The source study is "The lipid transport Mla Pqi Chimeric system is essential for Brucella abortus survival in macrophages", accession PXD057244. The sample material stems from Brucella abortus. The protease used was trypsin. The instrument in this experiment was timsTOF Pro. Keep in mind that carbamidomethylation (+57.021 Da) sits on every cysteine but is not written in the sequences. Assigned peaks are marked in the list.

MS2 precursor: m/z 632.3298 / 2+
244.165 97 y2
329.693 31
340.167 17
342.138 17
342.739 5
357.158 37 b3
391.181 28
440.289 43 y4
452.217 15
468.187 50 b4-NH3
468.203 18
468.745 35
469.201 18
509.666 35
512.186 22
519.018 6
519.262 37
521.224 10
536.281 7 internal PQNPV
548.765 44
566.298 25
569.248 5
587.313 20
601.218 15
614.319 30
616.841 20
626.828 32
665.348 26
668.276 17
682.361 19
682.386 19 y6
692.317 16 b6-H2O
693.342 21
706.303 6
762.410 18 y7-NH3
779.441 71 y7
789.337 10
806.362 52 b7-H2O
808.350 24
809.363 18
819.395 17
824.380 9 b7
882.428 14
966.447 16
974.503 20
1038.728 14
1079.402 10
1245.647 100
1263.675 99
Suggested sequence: QPMQPQNPVPK
Probability: 0.99
Calculated mass: 1262.6441 Da; Precursor error: +0.7 ppm; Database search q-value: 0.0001